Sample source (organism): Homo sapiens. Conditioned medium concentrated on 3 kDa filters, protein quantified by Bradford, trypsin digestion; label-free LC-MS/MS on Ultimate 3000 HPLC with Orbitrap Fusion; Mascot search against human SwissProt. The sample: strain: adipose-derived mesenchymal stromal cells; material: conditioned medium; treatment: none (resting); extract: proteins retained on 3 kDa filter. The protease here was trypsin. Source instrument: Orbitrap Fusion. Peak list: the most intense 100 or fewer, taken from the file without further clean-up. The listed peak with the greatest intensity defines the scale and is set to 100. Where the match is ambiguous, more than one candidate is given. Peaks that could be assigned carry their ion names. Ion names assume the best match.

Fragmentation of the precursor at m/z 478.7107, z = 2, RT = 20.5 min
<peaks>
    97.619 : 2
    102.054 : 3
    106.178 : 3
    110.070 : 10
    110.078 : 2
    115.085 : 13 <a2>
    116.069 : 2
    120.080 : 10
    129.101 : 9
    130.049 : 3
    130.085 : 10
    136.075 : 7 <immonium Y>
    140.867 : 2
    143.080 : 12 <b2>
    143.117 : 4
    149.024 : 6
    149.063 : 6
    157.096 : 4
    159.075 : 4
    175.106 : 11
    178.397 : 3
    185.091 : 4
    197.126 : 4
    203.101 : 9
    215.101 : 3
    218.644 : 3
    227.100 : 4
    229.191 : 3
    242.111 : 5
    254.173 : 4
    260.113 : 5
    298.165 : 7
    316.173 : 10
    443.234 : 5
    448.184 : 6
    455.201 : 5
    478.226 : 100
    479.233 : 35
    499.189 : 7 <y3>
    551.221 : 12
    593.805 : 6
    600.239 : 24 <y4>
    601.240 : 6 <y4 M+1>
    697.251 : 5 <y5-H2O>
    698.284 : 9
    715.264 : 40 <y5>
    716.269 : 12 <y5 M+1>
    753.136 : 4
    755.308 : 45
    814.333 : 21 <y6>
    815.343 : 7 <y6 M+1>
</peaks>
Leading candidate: AAVDTYC(cm)R
Estimated confidence: 95%
Other candidates: nothing close
PTMs: carboxymethylation on C7
Chemical formula: C39H61N11O15S
Precursor error: -0.1 ppm
Bonds covered: 4 of 7
Neutral mass: 955.407 Da